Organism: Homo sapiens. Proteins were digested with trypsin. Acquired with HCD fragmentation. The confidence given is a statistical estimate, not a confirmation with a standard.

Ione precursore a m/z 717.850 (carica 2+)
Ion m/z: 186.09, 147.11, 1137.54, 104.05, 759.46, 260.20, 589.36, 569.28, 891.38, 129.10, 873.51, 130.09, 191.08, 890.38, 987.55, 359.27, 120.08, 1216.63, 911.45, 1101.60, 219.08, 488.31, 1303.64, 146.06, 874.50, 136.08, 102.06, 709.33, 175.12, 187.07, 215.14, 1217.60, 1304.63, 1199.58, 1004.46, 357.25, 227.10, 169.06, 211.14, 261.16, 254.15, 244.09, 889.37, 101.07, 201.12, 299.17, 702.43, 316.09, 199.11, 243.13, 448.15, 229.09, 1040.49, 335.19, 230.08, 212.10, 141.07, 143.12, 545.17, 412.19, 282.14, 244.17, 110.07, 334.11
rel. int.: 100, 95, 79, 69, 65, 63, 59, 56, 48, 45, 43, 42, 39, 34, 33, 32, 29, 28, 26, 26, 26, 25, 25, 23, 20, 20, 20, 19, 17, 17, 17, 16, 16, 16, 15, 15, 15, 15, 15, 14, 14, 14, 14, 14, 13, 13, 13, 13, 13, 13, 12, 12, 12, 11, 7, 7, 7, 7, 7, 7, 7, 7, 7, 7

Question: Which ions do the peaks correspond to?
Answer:
ion	m/z
y1	147.11
y2	260.20
y3	359.27
y4	488.31
y5	589.36
y6	702.43
y7	759.46
y8	873.51
y9	987.55
y10	1101.60
y11	1216.63
y12	1303.64
b2	219.08
b3	334.11
b4	448.15
y1-H2O	129.10
y1-NH3	130.09
y11-NH3	1199.58
b3-H2O	316.09
b5-NH3	545.17
a2	191.08
parent-NH3^2	709.33
internal-LT	215.14
internal-NN	229.09
internal-DN	230.08
immonium E	102.06
immonium M	104.05

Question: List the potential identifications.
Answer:
- MSDNNNGLTEVLK (99%)